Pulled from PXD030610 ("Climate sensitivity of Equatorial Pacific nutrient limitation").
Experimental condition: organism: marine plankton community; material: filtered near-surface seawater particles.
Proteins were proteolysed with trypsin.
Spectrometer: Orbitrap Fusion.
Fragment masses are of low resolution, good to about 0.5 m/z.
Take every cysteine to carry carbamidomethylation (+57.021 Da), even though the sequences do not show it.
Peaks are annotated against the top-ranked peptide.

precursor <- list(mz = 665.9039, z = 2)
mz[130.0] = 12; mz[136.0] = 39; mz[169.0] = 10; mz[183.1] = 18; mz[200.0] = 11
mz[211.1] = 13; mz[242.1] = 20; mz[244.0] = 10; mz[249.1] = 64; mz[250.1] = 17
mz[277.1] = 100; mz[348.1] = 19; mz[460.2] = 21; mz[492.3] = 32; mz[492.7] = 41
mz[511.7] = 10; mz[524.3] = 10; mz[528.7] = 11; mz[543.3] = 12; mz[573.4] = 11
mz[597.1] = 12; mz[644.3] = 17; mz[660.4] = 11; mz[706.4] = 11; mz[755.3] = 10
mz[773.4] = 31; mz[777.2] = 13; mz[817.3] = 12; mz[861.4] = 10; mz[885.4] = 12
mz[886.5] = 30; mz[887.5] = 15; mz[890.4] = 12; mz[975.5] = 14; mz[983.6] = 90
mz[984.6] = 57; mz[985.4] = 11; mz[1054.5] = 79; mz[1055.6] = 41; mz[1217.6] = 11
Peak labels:
mz,ion
460.2,y4
573.4,y5 +L
644.3,y6 +A
773.4,y7 +E
886.5,y8 +L
983.6,y9 +P
492.7,y9++
1054.5,y10 +A
1217.6,y11 +Y
277.1,b2 +IY
348.1,b3 +A
130.0,y1-NH3
242.1,y2-H2O
755.3,y7-H2O
249.1,a2
136.0,imm(Y)
887.5,y8 isotope
984.6,y9 isotope
1055.6,y10 isotope
Leading candidate: IYAPLEALSIIK (0.99)
Chemical formula: C64H107N13O17; Matched intensity: 72%; Bonds covered: 8 of 11; Neutral mass: 1329.793 Da; Order taken from the database: S9-K12